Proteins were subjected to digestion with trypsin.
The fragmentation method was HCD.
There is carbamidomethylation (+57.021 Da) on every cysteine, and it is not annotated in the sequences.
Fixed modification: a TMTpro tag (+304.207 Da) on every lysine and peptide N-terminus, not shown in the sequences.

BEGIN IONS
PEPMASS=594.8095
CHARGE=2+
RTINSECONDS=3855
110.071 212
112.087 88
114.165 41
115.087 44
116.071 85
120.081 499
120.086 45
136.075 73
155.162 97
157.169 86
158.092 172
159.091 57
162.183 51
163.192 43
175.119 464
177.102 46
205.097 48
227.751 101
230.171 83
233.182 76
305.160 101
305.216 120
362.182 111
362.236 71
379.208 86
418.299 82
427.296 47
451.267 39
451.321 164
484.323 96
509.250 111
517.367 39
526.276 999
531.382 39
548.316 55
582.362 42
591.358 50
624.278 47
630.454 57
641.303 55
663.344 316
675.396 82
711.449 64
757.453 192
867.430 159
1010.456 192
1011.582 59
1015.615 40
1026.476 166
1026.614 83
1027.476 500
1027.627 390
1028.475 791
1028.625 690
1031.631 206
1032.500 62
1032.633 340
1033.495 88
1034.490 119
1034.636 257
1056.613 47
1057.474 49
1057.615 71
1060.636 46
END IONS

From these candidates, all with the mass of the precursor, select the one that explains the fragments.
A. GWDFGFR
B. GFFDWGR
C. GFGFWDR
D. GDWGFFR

Answer: A

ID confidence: almost certain, 99%
Marked peaks:
y4 526.276
F immonium 120.081
y1 175.119
b3 663.344
y1-NH3 158.092
b5 867.430
whole tag 305.216
y3-NH3 362.182
y4-NH3 509.250
y2-NH3 305.160
R-NH3 immonium 112.087
y3 379.208
b1 362.236
W immonium 159.091
y5 641.303
b2 548.316
y5-NH3 624.278